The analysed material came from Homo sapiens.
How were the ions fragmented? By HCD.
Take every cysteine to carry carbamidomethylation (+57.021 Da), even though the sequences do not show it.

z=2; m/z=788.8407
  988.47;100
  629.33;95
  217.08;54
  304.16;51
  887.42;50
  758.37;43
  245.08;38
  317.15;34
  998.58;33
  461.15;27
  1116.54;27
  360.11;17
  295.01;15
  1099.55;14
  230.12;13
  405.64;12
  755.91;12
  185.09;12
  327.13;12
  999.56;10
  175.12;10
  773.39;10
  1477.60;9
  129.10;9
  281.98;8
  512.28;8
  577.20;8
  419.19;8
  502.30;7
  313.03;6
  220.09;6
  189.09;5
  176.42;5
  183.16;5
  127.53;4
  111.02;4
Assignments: y1 at 175.12 | a2 at 217.08 | TQ internal at 230.12 | b2 at 245.08 | y2 at 304.16 | b3 at 360.11 | y3 at 419.19 | b4 at 461.15 | y5 at 629.33 | y6 at 758.37 | y7 at 887.42 | y8 at 988.47
Best candidate: DEDTQTEEPLDQ[Deamidated]R
Posterior probability: 99%
PTMs: deamidation on Q12 | Theoretical neutral mass: 1575.6536 Da | Precursor error: +8.4 ppm | Share of listed intensity explained: 65% | Bonds covered: 10 of 12 | Source protein: Doublecortin domain-containing protein 2B (DCDC2B, A2VCK2) | Position in protein: 307-319 | Organism: Homo sapiens | Precursor neutral mass: 1575.667 Da